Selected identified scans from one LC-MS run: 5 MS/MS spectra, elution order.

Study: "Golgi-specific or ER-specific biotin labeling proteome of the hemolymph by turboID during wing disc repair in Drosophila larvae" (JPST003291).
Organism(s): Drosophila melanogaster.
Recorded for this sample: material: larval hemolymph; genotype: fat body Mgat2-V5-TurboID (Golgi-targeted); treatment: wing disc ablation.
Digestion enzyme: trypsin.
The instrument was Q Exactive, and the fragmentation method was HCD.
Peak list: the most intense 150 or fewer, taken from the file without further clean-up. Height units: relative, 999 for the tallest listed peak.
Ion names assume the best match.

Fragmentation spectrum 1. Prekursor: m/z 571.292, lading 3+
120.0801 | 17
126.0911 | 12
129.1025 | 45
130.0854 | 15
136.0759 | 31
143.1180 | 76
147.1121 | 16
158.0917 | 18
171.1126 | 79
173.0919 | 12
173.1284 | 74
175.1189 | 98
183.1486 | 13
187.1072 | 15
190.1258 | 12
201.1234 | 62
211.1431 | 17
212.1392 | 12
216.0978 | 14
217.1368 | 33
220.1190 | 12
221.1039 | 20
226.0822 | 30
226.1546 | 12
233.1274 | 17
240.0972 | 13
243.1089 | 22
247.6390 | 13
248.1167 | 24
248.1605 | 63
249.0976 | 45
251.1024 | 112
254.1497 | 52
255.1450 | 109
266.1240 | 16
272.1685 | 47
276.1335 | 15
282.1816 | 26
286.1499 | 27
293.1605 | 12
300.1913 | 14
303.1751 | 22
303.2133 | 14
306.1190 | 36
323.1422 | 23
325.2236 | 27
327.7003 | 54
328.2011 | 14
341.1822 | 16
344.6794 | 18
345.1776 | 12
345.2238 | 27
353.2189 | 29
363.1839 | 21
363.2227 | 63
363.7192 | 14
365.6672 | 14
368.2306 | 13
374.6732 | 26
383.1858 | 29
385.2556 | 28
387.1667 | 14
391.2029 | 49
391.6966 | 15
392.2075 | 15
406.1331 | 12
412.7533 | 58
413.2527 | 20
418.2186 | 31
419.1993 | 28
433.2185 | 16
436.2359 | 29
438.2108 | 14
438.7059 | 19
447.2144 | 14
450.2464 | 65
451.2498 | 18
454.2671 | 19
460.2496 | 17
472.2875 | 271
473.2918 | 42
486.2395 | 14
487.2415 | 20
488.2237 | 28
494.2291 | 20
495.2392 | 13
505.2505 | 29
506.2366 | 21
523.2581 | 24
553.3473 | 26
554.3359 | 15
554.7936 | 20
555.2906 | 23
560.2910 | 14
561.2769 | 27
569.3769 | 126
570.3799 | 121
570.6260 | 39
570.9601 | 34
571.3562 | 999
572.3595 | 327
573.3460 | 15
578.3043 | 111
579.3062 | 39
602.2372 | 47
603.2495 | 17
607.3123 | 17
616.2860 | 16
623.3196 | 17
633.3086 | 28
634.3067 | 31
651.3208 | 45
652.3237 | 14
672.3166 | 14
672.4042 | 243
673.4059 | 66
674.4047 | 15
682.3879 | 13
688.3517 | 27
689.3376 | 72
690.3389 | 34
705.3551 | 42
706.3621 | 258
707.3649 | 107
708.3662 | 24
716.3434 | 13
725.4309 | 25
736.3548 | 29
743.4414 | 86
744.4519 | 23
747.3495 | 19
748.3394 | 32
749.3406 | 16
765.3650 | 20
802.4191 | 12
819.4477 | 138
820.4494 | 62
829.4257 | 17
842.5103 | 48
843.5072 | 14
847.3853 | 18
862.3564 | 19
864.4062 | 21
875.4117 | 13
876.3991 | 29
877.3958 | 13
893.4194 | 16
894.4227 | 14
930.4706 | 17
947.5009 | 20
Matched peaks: y1 +R 175.12, y2 +Q 303.18, y3 +F 450.25, y4 +Q 578.30, y5 +Q 706.36, y6 +L 819.45, y7 +Q 947.50, b2 +QH 266.12, b3 +G 323.14, b4 +I 436.24, b5 +S 523.26, b6 +Q 651.32, b7 +N 765.37, b7^2 383.19, b8 +Q 893.42, b8^2 447.21, b12^2 705.36, y1-NH3 158.09, y2-NH3 286.15, y3-NH3 433.22, y4-H2O 560.29, y4-NH3 561.28, y5-NH3 689.34, y6-NH3 802.42, y7-NH3 930.47, b2-H2O 248.12, b2-NH3 249.10, b3-NH3 306.12, b4-H2O 418.22, b4-NH3 419.20, b5-H2O 505.25, b5-NH3 506.24, b6-H2O 633.31, b7-H2O 747.35, b7-NH3 748.34, b7-NH3^2 374.67, b8-H2O 875.41, b8-NH3 876.40, b8-H2O^2 438.21, b8-NH3^2 438.71, b9-NH3^2 495.24, Imm-F 120.08, y3 iso1 451.25, y4 iso1 579.31, b6 iso1 652.32, y5-NH3 iso1 690.34, y5 iso1 707.36, y5 iso2 708.37, b7-NH3 iso1 749.34, y6 iso1 820.45, b8-NH3 iso1 877.40, b8 iso1 894.42
Peptide: QHGISQNQLQQFQR - 99%
Intensity explained: 29% | Source protein: Tiggrin (Tig, Q9VMD9) | Taxon: Drosophila melanogaster

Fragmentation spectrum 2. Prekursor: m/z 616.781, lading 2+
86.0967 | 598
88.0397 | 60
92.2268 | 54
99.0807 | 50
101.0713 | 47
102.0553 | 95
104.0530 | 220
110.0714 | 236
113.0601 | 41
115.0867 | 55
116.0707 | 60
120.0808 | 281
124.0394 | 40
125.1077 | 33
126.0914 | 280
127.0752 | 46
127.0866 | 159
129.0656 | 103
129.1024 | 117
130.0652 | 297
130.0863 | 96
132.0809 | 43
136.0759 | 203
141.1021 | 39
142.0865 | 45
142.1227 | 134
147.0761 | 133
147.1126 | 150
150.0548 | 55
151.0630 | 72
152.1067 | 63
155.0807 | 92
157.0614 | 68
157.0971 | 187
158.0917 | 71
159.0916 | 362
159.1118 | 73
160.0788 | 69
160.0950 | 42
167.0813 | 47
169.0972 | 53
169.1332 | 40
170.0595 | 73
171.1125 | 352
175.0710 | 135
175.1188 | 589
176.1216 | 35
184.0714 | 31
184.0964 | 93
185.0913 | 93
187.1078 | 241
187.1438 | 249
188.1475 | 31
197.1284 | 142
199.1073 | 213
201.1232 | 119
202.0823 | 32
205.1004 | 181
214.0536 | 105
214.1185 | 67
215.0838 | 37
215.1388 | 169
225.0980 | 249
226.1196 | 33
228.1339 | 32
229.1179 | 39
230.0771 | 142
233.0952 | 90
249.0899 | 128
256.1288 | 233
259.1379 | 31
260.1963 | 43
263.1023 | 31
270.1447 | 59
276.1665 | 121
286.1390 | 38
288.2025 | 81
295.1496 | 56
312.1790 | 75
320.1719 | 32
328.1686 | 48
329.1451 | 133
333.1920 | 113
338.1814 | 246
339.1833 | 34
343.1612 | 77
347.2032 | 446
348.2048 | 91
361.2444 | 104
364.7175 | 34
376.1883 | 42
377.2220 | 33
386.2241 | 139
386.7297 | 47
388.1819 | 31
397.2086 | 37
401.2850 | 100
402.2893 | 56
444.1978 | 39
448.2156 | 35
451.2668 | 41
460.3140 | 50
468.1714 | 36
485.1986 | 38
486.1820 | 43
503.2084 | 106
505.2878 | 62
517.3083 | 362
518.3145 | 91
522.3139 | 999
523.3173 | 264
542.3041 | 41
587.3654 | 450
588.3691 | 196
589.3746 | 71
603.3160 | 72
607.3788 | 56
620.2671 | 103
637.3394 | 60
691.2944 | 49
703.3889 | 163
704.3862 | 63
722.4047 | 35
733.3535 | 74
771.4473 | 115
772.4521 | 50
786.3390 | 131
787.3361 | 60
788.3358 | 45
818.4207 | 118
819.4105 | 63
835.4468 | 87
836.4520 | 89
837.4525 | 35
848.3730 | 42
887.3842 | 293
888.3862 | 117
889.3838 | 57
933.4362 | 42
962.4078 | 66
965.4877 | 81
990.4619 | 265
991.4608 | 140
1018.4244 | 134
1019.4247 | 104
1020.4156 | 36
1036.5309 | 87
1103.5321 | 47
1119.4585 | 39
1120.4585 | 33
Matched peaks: y1 +R 175.12, y2 +H 312.18, y4 +PI 522.31, y5 +D 637.34, y6 +C[+45.9877] 786.34, y7 +T 887.38, y7^2 444.20, y8 +M 1018.42, b2 +LT 215.14, y1-NH3 158.09, y2-NH3 295.15, y4-NH3 505.29, b2-H2O 197.13, b3-H2O 328.17, a2 187.14, internal PIH 348.20, Imm-L/I 86.10, Imm-D 88.04, Imm-M 104.05, Imm-H 110.07, y1 iso1 176.12, a2 iso1 188.15, y4 iso1 523.32, y6 iso1 787.34, y6 iso2 788.34, y7 iso1 888.39, y7 iso2 889.38, y8 iso1 1019.42
Peptide: LTMTC[+45.9877]DPIHR - 90%
Source protein: GH20802p (Dmel\CG2233, Q9W3L4) | Taxon: Drosophila melanogaster

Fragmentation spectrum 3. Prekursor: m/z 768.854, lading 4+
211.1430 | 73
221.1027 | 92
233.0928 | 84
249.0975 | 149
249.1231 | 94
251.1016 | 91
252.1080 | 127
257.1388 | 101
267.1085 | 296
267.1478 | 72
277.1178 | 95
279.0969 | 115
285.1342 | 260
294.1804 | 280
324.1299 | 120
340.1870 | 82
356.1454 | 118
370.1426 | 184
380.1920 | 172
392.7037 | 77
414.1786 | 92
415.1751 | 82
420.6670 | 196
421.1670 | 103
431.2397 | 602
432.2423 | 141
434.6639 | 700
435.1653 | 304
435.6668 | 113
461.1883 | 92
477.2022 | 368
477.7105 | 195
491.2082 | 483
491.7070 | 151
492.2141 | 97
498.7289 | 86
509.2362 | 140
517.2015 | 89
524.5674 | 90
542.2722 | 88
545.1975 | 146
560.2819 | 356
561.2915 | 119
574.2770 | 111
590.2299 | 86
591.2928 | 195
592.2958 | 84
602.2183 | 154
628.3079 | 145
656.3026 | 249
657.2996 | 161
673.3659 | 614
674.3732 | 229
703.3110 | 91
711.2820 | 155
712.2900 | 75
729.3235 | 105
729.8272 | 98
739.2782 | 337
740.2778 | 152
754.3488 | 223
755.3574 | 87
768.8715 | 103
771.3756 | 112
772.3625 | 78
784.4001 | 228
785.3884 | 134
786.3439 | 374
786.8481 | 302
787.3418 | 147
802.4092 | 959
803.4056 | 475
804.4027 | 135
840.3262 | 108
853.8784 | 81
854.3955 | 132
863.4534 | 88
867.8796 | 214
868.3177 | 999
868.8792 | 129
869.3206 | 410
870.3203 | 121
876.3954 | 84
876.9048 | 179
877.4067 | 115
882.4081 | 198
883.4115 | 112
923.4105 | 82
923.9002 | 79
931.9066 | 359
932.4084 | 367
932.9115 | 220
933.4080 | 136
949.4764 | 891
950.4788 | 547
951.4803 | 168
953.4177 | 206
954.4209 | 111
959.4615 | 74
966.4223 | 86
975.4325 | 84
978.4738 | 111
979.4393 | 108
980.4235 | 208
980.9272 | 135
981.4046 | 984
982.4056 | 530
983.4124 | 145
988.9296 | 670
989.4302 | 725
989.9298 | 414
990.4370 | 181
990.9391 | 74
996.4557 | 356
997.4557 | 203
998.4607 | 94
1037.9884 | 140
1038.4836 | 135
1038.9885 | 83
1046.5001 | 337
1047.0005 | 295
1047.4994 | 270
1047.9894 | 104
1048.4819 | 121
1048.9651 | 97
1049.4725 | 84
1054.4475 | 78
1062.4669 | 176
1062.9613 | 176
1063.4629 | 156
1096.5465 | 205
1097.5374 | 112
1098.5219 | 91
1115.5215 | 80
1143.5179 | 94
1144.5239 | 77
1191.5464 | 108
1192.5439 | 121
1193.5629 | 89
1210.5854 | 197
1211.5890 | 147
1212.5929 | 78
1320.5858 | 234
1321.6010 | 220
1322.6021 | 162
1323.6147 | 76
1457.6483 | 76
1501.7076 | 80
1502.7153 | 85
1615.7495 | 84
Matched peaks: y2 +FK 294.18, y3 +H 431.24, y4 +E 560.28, y5 +L 673.37, y6 +E 802.41, y7 +F 949.48, y8 +F 1096.55, y9 +N 1210.59, y11 +YQ 1501.71, y12 +N 1615.75, y13^2 +H 876.90, y16^2 +PLE 1046.50, b2 +YD 279.10, b4 +EH 545.20, b5 +G 602.22, b6 +H 739.28, b6^2 370.14, b7 +E 868.32, b7^2 434.66, b8 +I 981.40, b8^2 491.21, b10 +PL 1191.55, b11 +E 1320.59, b12 +H 1457.65, b12^2 729.32, b13^2 +N 786.34, b13^3 524.57, b14^2 +Y 867.88, b15^2 +Q 931.91, b16^2 +N 988.93, b17^2 +F 1062.47, y4-H2O 542.27, y6-H2O 784.40, y6-NH3 785.39, y6-H2O^2 392.70, y9-NH3 1193.56, y16-NH3^2 1037.99, b16-NH3^2 980.42, a2 251.10, a4 517.20, a6 711.28, a7 840.33, internal IP 211.14, internal EH-H2O 249.10, internal FE-CO 249.12, internal HN 252.11, internal HF-CO 257.14, internal EH 267.11, internal FE 277.12, internal HF 285.13, internal EHG 324.13, internal EIP 340.19, internal HEI 380.19, internal EHF 414.18, internal HNY 415.18, internal EHGH 461.19, internal ELEH 509.24, internal PLEHNY 754.35, y3 iso1 432.24, b7^2 iso1 435.17, b7^2 iso2 435.67, b8^2 iso1 491.71, y5 iso1 674.37, a6 iso1 712.29, b12^2 iso1 729.83, b6 iso1 740.28, internal PLEHNY iso1 755.36, b13^2 iso1 786.85, y6 iso1 803.41, y6 iso2 804.40, b7 iso1 869.32, b7 iso2 870.32, y13^2 iso1 877.41, b15^2 iso1 932.41, b15^2 iso2 932.91, b15^2 iso3 933.41, y7 iso1 950.48, y7 iso2 951.48, b16-NH3^2 iso1 980.93, b8 iso1 982.41, b8 iso2 983.41, b16^2 iso1 989.43, b16^2 iso2 989.93, b16^2 iso3 990.44, y16-NH3^2 iso1 1038.48, y16-NH3^2 iso2 1038.99, y16^2 iso1 1047.00, y16^2 iso2 1047.50, b17^2 iso1 1062.96, b17^2 iso2 1063.46, b10 iso1 1192.54, y9 iso1 1211.59, y9 iso2 1212.59, y11 iso1 1502.72
Peptide: YDEHGHEIPLEHNYQNFFELEHFK - 99%
Intensity explained: 77% | Source protein: Larval serum protein 2 (Lsp2, Q24388) | Taxon: Drosophila melanogaster

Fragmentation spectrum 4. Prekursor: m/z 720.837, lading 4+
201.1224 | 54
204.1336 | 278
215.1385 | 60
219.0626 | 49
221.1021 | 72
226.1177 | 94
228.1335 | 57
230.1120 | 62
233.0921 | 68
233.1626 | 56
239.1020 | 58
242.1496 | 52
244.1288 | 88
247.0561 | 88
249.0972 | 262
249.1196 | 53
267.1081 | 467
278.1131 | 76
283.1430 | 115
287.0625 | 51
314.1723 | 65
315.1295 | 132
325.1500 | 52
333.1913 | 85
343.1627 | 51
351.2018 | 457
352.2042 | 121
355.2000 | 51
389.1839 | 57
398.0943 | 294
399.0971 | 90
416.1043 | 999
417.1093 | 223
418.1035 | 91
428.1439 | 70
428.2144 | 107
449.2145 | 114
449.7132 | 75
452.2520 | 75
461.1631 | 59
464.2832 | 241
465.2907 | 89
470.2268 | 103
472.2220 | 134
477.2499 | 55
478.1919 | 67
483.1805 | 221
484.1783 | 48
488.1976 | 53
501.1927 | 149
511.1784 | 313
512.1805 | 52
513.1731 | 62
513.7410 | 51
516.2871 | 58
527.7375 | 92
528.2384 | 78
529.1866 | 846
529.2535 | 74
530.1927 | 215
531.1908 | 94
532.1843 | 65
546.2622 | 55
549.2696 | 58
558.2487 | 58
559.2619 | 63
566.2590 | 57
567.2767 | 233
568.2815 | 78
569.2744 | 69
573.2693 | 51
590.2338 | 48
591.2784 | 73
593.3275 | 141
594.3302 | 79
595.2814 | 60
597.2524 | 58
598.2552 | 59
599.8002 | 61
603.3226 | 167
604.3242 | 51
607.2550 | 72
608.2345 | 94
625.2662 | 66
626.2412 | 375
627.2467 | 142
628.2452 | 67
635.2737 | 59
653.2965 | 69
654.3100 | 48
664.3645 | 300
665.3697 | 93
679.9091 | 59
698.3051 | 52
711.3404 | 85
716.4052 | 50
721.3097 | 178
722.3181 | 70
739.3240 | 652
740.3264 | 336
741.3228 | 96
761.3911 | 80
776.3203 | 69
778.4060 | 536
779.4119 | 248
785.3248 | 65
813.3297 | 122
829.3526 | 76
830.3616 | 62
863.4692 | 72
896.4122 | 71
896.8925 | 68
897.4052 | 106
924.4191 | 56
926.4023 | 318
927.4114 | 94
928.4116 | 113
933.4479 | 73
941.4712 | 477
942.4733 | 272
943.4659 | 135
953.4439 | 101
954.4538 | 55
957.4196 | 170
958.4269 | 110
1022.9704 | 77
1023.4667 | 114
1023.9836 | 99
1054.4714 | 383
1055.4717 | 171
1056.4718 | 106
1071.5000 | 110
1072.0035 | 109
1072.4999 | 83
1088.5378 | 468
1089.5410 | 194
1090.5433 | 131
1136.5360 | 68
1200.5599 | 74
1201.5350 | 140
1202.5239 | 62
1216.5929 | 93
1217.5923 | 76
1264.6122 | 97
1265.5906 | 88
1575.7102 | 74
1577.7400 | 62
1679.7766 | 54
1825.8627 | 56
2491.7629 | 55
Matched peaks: y2 +GK 204.13, y3 +F 351.20, y4 +L 464.28, y5 +E 593.33, y6 +A 664.36, y7 +N 778.41, y8 +Y 941.47, y9 +F 1088.54, y10 +Q 1216.59, y17^2 1022.97, y18^2 +P 1071.50, y22^4 654.31, b2 +EH 267.11, b3 +C[+45.9877] 416.10, b4 +I 529.19, b5 +P 626.24, b6 +L 739.32, b11^2 653.30, b13^2 +PC[+45.9877] 776.32, b15^2 +LQ 896.89, y3-H2O 333.19, y10-H2O^2 599.80, b2-H2O 249.10, b3-H2O 398.09, b4-H2O 511.18, b5-H2O 608.23, a4 501.19, internal PC[+45.9877]-CO 219.06, internal LQ 242.15, internal KD 244.13, internal PC[+45.9877] 247.06, internal YN 278.11, internal HC[+45.9877] 287.06, internal AEL 314.17, internal NAE 315.13, internal NAEL 428.21, internal PPEK 452.25, internal YNAE 478.19, internal PC[+45.9877]LQ 488.20, internal PPEKD 567.28, y3 iso1 352.20, b3-H2O iso1 399.10, b3 iso1 417.11, y4 iso1 465.29, b4-H2O iso1 512.18, b4 iso1 530.19, internal PPEKD iso1 568.28, y5 iso1 594.33, b5 iso1 627.25, b5 iso2 628.25, y6 iso1 665.37, b6 iso1 740.33, y7 iso1 779.41, y8 iso1 942.47, y17^2 iso1 1023.47, y18^2 iso1 1072.00, y18^2 iso2 1072.50, y9 iso1 1089.54, y9 iso2 1090.54, y10 iso1 1217.59
Peptide: EHC[+45.9877]IPLPPEKDPC[+45.9877]LQFYNAELFGK - 90%
Source protein: Hemolectin (Hml, Q9U5D0) | Taxon: Drosophila melanogaster

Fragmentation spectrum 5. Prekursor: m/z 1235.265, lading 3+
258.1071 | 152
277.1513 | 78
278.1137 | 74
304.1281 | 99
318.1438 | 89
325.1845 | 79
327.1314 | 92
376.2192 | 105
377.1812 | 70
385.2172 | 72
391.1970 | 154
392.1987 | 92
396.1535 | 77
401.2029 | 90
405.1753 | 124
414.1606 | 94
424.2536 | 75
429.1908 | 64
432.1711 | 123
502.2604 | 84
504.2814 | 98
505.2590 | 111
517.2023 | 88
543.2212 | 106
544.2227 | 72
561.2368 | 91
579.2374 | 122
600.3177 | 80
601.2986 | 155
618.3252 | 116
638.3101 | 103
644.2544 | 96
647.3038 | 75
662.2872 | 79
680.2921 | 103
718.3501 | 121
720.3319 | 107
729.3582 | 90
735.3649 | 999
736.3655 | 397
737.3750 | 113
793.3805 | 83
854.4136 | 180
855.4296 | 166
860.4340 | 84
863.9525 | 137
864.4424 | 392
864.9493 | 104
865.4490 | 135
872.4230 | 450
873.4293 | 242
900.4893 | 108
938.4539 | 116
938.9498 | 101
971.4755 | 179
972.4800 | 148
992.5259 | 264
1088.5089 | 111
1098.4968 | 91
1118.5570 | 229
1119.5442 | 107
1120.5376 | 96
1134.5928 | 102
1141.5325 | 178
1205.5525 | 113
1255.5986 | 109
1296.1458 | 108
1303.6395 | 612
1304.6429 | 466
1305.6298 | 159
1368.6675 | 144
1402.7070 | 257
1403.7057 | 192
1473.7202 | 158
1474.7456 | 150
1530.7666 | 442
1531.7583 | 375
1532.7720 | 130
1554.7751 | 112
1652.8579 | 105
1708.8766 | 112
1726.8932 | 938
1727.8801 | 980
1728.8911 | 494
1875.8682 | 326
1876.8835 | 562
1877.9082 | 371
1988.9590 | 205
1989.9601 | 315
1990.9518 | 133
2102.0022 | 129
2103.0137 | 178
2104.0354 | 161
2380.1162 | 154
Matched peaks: y3 +QTK 376.22, y5 +FD 638.31, y6 +P 735.36, y7 +H 872.42, y8 +V 971.48, y9 +F 1118.56, y11 +GQ 1303.64, y12 +V 1402.71, y13 +A 1473.72, y14 +G 1530.77, y16 +PV 1726.89, y16^2 863.95, y17 +C[+45.9877] 1875.87, y17^2 938.45, y18 +L 1988.96, b11 1098.50, y6-NH3 718.35, y7-H2O 854.41, y16-H2O 1708.88, y16-NH3^2 855.43, b3-H2O 258.11, b5-H2O 432.17, b6-H2O 579.24, b7-H2O 680.29, internal YL 277.15, internal NY 278.11, internal PVGA 325.18, internal VNY 377.18, internal NYL 391.20, internal SAEI 401.20, internal PVGAV 424.25, internal NYLL 504.28, y6 iso1 736.37, y6 iso2 737.38, y7 iso1 873.43, y17^2 iso1 938.95, y8 iso1 972.48, y11 iso1 1304.64, y12 iso1 1403.71, y14 iso1 1531.76, y14 iso2 1532.77, y17 iso1 1876.88, y18 iso1 1989.96, y18 iso2 1990.95
Peptide: TSSSSFTSAEIQVNYLLC[+45.9877]PVGAVGQFVHPFDQTK - 90%